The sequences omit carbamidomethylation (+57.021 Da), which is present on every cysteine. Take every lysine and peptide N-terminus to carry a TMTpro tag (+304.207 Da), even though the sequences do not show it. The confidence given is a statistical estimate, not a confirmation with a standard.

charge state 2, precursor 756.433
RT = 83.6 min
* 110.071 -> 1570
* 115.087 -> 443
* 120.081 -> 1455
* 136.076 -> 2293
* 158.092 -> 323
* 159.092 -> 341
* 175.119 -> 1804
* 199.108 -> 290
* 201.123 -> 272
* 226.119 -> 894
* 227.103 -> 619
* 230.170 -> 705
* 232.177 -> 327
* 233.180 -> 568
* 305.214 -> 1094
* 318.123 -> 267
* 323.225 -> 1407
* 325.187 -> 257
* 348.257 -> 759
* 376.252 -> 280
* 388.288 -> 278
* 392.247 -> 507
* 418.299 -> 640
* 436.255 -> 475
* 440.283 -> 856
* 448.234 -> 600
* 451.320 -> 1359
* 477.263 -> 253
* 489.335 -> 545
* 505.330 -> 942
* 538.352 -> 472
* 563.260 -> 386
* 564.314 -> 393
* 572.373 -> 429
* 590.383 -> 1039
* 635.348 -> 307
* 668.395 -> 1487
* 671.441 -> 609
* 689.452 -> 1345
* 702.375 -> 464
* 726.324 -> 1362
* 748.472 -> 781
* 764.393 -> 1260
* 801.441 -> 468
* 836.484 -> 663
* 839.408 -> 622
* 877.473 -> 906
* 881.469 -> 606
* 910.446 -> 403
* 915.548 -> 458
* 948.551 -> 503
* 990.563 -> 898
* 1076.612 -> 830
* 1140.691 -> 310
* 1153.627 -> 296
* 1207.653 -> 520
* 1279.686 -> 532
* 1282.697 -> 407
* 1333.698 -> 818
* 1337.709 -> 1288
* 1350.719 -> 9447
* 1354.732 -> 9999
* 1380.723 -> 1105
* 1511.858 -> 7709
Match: MQAELLYALR (confidence 0.99)
PTMs: only the fixed ones | Molecular formula: C62[13C]7H115N15[15N]2O18S | Monoisotopic mass: 1510.8502 Da | Matched intensity: 28% | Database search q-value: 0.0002 | Precursor neutral mass: 1510.851 Da | Order not fixed by the main ion series: A8-L9
Marked peaks: 136.08 (immonium Y), 158.09 (y1-NH3), 175.12 (y1), 305.21 (intact tag), 436.26 (b1), 564.31 (b2), 635.35 (b3), 748.47 (y6), 764.39 (b4), 877.47 (b5), 948.55 (y8), 990.56 (b6), 1076.61 (y9), 1153.63 (b7), 1511.86 (p)

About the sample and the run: The sample was taken from Rattus norvegicus. Recorded for this sample: material: hippocampus; time: aged (70 weeks old at start); tmt mix: ethanol gavage and water gavage rats; fraction: 10. Proteolysis: trypsin. Note that the instrument was Q Exactive HF.